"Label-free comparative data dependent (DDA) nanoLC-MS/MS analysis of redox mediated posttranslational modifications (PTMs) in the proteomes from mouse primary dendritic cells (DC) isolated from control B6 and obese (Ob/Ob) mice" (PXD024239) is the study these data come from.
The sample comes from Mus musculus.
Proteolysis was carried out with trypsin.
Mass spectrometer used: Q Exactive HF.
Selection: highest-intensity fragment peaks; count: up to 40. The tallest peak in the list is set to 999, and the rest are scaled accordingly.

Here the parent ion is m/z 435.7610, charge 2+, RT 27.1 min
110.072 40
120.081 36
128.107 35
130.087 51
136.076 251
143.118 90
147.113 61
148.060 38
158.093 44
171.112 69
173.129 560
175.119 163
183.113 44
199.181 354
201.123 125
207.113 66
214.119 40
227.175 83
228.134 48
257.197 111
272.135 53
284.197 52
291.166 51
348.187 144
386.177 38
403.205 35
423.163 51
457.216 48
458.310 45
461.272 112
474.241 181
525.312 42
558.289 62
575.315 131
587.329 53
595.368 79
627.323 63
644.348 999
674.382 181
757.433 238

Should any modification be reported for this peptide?
No reportable modification.

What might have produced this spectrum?
ILGIANNR - 99%

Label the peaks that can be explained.
644.348 = y6+, 199.181 = a2+, 757.433 = y7+, 474.241 = y4+, 175.119 = y1+, 143.118 = int LG-CO, 227.175 = b2+, 171.112 = int LG, 627.323 = y6-NH3+, 587.329 = y5+, 272.135 = y2-NH3+, 284.197 = b3+, 457.216 = y4-NH3+, 158.093 = y1-NH3+, 386.177 = y3-NH3+, 403.205 = y3+